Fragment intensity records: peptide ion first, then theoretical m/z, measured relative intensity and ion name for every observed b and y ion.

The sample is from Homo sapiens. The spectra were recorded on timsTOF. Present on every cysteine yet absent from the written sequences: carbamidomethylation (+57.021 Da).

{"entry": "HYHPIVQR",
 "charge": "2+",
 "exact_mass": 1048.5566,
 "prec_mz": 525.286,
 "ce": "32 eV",
 "peaks": [[301.130, 56, "b2"], [402.246, 51, "y3"], [438.188, 26, "b3"], [515.330, 3, "y4"], [612.383, 75, "y5"], [648.325, 12, "b5"], [749.442, 100, "y6"], [912.505, 37, "y7"]]}

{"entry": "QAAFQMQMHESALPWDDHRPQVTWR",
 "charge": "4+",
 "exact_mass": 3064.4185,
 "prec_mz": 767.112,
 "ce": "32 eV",
 "peaks": [[271.140, 25, "b3"], [540.297, 61, "y8 2+"], [546.267, 17, "b5"], [645.274, 67, "b11 2+"], [655.323, 100, "y10 2+"], [677.308, 7, "b6"], [748.363, 62, "y11 2+"], [786.426, 44, "y6"], [796.889, 66, "y12 2+"], [932.466, 34, "y15 2+"], [996.987, 50, "y16 2+"], [1194.613, 62, "y9"]]}

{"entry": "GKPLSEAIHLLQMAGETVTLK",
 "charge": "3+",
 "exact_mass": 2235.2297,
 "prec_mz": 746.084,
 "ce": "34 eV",
 "peaks": [[361.245, 8, "y3"], [539.284, 100, "y10 2+"], [580.345, 85, "b11 2+"], [612.335, 48, "b6"], [644.375, 95, "b12 2+"], [745.413, 75, "b14 2+"], [747.425, 100, "y7"], [818.462, 24, "y8"], [877.479, 68, "y16 2+"], [933.515, 45, "b9"], [949.502, 70, "y9"], [977.538, 42, "y18 2+"], [1026.064, 33, "y19 2+"], [1077.561, 31, "y10"], [1190.645, 43, "y11"]]}

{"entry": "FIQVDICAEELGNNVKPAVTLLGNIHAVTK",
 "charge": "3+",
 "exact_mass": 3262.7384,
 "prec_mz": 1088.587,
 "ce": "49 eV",
 "peaks": [[261.160, 33, "b2"], [389.218, 38, "b3"], [488.287, 66, "b4"], [555.325, 41, "y5"], [603.314, 49, "b5"], [716.398, 38, "b6"], [781.475, 77, "y15 2+"], [839.473, 31, "y8"], [876.428, 45, "b7"], [947.466, 20, "b8"], [973.563, 36, "y19 2+"], [1000.001, 17, "b18 2+"], [1076.508, 16, "b9"], [1094.626, 41, "y21 2+"], [1194.666, 61, "y23 2+"], [1274.681, 44, "y24 2+"], [1318.635, 44, "b11"], [1388.737, 100, "y26 2+"], [1433.848, 24, "y14"], [1438.271, 25, "y27 2+"]]}

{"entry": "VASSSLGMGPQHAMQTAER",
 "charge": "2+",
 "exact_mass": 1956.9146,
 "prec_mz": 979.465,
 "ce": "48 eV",
 "peaks": [[345.177, 73, "b4"], [375.199, 98, "y3"], [476.246, 89, "y4"], [604.305, 39, "y5"], [806.383, 39, "y7"], [1015.488, 100, "b11"], [1152.547, 56, "b12"], [1225.574, 41, "y11"], [1356.615, 9, "y12"]]}

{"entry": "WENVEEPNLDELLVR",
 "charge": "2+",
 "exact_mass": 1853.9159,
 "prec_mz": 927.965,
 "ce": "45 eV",
 "peaks": [[387.271, 33, "y3"], [430.172, 100, "b3"], [500.355, 31, "y4"], [529.241, 40, "b4"], [629.398, 27, "y5"], [744.425, 31, "y6"], [787.326, 19, "b6"], [857.509, 44, "y7"], [971.552, 37, "y8"], [1068.605, 45, "y9"], [1197.647, 50, "y10"], [1326.690, 20, "y11"]]}

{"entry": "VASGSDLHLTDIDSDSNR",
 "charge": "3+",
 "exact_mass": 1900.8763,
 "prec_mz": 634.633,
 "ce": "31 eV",
 "peaks": [[289.162, 36, "y2"], [376.194, 100, "y3"], [491.221, 56, "y4"], [578.253, 17, "y5"], [636.794, 81, "y11 2+"], [693.280, 39, "y6"], [706.339, 84, "b14 2+"], [750.850, 41, "y13 2+"], [763.852, 39, "b15 2+"], [806.364, 6, "y7"], [864.390, 17, "b17 2+"], [866.393, 43, "y16 2+"], [901.911, 64, "y17 2+"], [921.391, 6, "y8"], [1022.439, 49, "y9"], [1135.523, 46, "y10"], [1272.582, 16, "y11"]]}

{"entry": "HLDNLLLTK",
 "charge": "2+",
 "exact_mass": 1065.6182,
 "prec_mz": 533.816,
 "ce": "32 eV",
 "peaks": [[251.150, 80, "b2"], [361.245, 43, "y3"], [366.177, 30, "b3"], [474.329, 15, "y4"], [480.220, 32, "b4"], [587.413, 27, "y5"], [593.304, 100, "b5"], [701.456, 34, "y6"], [706.388, 68, "b6"], [816.483, 20, "y7"], [819.472, 64, "b7"], [929.567, 41, "y8"]]}

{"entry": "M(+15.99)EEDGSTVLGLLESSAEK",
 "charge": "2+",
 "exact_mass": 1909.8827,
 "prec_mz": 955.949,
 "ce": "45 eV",
 "peaks": [[521.257, 80, "y5"], [578.176, 92, "b5"], [665.208, 85, "b6"], [763.383, 94, "y7"], [865.324, 89, "b8"], [933.489, 100, "y9"], [978.408, 42, "b9"]]}

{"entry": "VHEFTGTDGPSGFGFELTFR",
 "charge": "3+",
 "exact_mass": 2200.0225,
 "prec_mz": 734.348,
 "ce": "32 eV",
 "peaks": [[423.235, 21, "y3"], [564.751, 100, "b11 2+"], [629.317, 64, "y11 2+"], [657.828, 77, "y12 2+"], [665.362, 45, "y5"], [671.315, 18, "b6"], [833.363, 45, "b16 2+"], [869.452, 54, "y7"], [944.411, 52, "b9"], [1016.520, 61, "y8"]]}

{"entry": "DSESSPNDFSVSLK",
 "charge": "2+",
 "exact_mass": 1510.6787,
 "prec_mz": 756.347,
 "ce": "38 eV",
 "peaks": [[332.109, 59, "b3"], [347.229, 69, "y3"], [419.141, 61, "b4"], [446.297, 42, "y4"], [533.329, 26, "y5"], [680.398, 62, "y6"], [795.425, 41, "y7"], [832.296, 55, "b8"], [909.468, 23, "y8"], [1006.520, 100, "y9"], [1093.552, 41, "y10"], [1180.584, 46, "y11"]]}

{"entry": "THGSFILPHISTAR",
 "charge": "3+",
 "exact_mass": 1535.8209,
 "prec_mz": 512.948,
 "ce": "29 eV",
 "peaks": [[296.135, 26, "b3"], [342.693, 79, "y6 2+"], [434.236, 38, "y4"], [447.761, 38, "y8 2+"], [495.761, 56, "b9 2+"], [530.236, 31, "b5"], [547.320, 62, "y5"], [552.303, 100, "b10 2+"], [643.320, 48, "b6"], [684.379, 30, "y6"], [756.404, 21, "b7"], [781.432, 38, "y7"], [853.457, 41, "b8"], [894.516, 29, "y8"]]}